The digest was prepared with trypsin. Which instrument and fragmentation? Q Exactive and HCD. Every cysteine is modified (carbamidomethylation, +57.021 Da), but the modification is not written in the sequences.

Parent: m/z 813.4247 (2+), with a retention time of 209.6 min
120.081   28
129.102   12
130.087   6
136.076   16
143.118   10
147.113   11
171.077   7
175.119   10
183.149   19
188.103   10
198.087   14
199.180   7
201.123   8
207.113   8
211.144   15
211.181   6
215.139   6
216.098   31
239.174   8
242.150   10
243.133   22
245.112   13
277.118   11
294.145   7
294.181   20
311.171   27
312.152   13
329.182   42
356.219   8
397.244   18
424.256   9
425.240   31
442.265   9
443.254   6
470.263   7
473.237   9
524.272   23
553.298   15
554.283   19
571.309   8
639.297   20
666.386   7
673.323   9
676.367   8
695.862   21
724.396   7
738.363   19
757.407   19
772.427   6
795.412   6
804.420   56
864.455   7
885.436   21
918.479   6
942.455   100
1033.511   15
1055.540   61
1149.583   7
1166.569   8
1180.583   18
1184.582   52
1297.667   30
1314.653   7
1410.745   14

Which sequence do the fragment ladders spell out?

The precursor m/z of 813.4247 at charge 2+ translates to a neutral mass of 1624.835 Da.

Take water plus a proton (19.018) as the start and read the y series from the C-terminus:
y1 147.113: +128.095 = K
y2 294.181: +147.068 = F
y4 524.272: +230.091 = perhaps E + T, or M + V (order unknown)
y5 639.297: +115.025 = D
y6 738.363: +99.066 = V
y7 885.436: +147.073 = F
y8 942.455: +57.019 = G
y9 1055.540: +113.085 = L/I
y10 1184.582: +129.042 = E
y11 1297.667: +113.085 = L/I
y12 1410.745: +113.078 = L/I
What remains between the final y ion and the whole peptide (MH+)? 215.10 = perhaps N + T, or Q + S (order unknown)

b series read N-terminus first; origin at a proton (1.007):
b2 216.098: +215.091 = perhaps N + T, or Q + S (order unknown)
b3 329.182: +113.084 = L/I
b4 442.265: +113.083 = L/I
b5 571.309: +129.044 = E

Together the steps give <gap 215.091>LLELGFVD<gap 230.091>FK, with each open stretch written as its mass. Leu and Ile weigh the same, so both are written L.

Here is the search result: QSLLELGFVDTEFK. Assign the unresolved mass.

- QS: calculated 215.091, observed 215.091
- TE: calculated 230.090, observed 230.091
Peptide mass: 1624.835 Da (calculated).

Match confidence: high
Fragment ions:
942.455,y8
1055.540,y9
804.420,precursor-18^2
1184.582,y10
329.182,b3
425.240,b4-17
216.098,b2
1297.667,y11
120.081,imm F
311.171,b3-18
524.272,y4
243.133,internal LE
885.436,y7
294.181,y2
639.297,y5
738.363,y6
554.283,b5-17
553.298,b5-18
1410.745,y12
198.087,b2-18
312.152,b3-17
129.102,y1-18
147.113,y1
277.118,internal EF
188.103,a2
442.265,b4
424.256,b4-18
201.123,internal SL
1166.569,y10-18
571.309,b5
356.219,internal LLE
1314.653,b12-18
666.386,b6-18
130.087,y1-17
215.139,internal LE-28